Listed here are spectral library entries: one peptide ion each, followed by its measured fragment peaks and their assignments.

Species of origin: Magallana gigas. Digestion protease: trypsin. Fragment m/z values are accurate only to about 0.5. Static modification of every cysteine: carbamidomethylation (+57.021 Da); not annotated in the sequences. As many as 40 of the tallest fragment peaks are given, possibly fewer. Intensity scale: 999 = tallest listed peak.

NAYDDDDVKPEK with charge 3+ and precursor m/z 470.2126
```text
158.1 [32] = a2
173.2 [46]
186.1 [42] = b2
201.1 [36]
260.3 [27]
300.9 [44]
304.2 [19]
324.4 [21]
349.3 [26]
373.3 [31] = y3
410.6 [49]
415.9 [20]
421.9 [34]
430.6 [36]
431.5 [32]
432.4 [23]
434.8 [25]
435.7 [55]
442.2 [19]
445.0 [43]
449.4 [22]
452.1 [86]
453.0 [22]
457.9 [133]
459.0 [299]
460.5 [94]
461.4 [82]
463.7 [175]
464.4 [22]
476.4 [24]
530.9 [209] = y9 2+
547.3 [41]
587.5 [18]
610.4 [28]
612.4 [999] = y10 2+
613.3 [43]
648.0 [77] = y11 2+
653.0 [79]
739.4 [137]
740.4 [28]
```
Chance of being right: 99%

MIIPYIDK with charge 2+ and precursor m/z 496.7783
```text
172.1 [77]
187.1 [23]
217.2 [384] = a2
218.2 [26]
245.2 [438] = b2
246.2 [31]
258.1 [35]
313.3 [34]
358.3 [203] = b3
359.3 [23] = b3 13C
375.0 [47]
385.5 [25]
421.2 [19]
472.7 [28]
476.2 [21]
478.4 [34]
479.3 [23]
480.3 [20]
484.3 [26]
485.1 [43]
487.5 [39]
488.3 [27]
489.3 [30]
490.3 [18]
534.5 [25]
550.3 [18]
564.0 [16]
616.5 [394]
630.6 [31]
631.4 [30]
635.3 [763] = y5
636.3 [176] = y5 13C
670.4 [19]
709.4 [19]
717.4 [20]
718.3 [27]
748.4 [999] = y6
749.4 [267] = y6 13C
861.5 [85] = y7
862.5 [25] = y7 13C
```
Chance of being right: 98%

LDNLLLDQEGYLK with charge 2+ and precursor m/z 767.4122
```text
343.2 [114] = b3
456.3 [153] = b4
480.4 [131] = y4
552.3 [161] = b5-NH3
554.5 [108]
569.3 [251] = b5
603.5 [120]
609.4 [107] = y5
665.4 [178] = b6-NH3
682.4 [205] = b6
721.6 [112]
732.2 [104]
734.2 [133]
735.0 [251]
737.4 [195] = y6
745.7 [131]
748.6 [121]
749.5 [387]
750.4 [163]
755.0 [263]
756.0 [144]
757.8 [315]
758.5 [485] = precursor-H2O 2+
825.7 [128]
852.4 [782] = y7
853.4 [153] = y7 13C
880.6 [107]
904.6 [115]
913.7 [138]
914.5 [121]
954.7 [108]
955.6 [104]
965.5 [999] = y8
966.4 [225] = y8 13C
1042.7 [126]
1077.5 [143]
1078.5 [579] = y9
1079.5 [164] = y9 13C
1108.6 [148]
1387.6 [120] = b12
```
Chance of being right: 99%

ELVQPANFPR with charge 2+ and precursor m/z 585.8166
```text
215.1 [20] = a2
228.1 [104]
243.1 [52] = b2
272.2 [50] = y2
296.2 [54]
324.2 [134] = b3-H2O
325.2 [23]
341.3 [21]
342.2 [77] = b3
351.2 [17]
406.4 [103]
415.2 [130] = y7 2+
415.8 [27]
419.4 [49] = y3
452.2 [175] = b4-H2O
453.3 [35]
456.4 [18]
464.8 [149] = y8 2+
470.3 [124] = b4
471.2 [26] = b4 13C
528.2 [16]
533.3 [54] = y4
550.6 [19]
568.3 [48]
573.4 [35]
577.0 [99] = precursor-H2O 2+
604.3 [20] = y5
642.3 [37]
643.4 [22]
701.4 [999] = y6
702.3 [277] = y6 13C
708.7 [18]
710.7 [55]
734.3 [20]
747.6 [18]
765.1 [17]
829.4 [204] = y7
830.6 [91] = y7 13C
881.5 [36] = b8-H2O
928.5 [50] = y8
```
Chance of being right: 99%